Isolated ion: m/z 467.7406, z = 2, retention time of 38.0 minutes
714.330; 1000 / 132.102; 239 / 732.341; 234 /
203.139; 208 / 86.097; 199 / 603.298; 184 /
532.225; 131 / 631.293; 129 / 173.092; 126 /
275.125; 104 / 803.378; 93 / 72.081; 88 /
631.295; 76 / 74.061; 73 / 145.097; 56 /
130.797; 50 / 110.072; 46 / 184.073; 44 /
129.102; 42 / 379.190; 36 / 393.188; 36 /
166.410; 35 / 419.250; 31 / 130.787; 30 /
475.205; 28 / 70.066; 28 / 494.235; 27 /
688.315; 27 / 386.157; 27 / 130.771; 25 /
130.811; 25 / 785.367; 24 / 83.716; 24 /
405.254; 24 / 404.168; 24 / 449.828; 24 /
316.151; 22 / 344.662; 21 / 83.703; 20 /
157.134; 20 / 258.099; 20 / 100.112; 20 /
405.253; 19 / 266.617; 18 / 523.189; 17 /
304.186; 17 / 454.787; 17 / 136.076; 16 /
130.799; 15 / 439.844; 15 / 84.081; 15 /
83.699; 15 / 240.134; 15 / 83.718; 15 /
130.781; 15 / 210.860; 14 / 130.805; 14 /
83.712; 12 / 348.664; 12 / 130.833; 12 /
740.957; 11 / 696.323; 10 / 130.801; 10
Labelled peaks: 72.081 V immonium; 74.061 T immonium; 86.097 L/I immonium; 110.072 H immonium; 132.102 y1+; 145.097 int(TA-CO); 173.092 int(TA); 203.139 y2+; 266.617 b5++; 275.125 b2+; 304.186 y3+; 316.151 b6++; 386.157 b3-H2O+; 393.188 b8-H2O++; 404.168 b3+; 475.205 b4+; 532.225 b5+; 603.298 a6+; 631.295 b6+; 714.330 b7-H2O+; 732.341 b7+; 785.367 b8-H2O+; 803.378 b8+
Assignment: HHEAGVTAL [very high]
Modified residues: none
Elemental formula: C40H63N13O13
Calculated mass: 933.4668 Da
Precursor mass error: -0.2 ppm
Share of listed intensity explained: 76%
Bonds covered: 7 of 8
Measured neutral mass: 933.467 Da

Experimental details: Organism(s): Homo sapiens. Experimental condition: material: lung tumor tissue; clinical group: non-small cell lung carcinoma; extract: MHC class I immunoprecipitation (W6/32), eluted peptides. Was there a digestion step? No, the peptides were measured without protease treatment. Tandem mass spectra were obtained on orbitrap.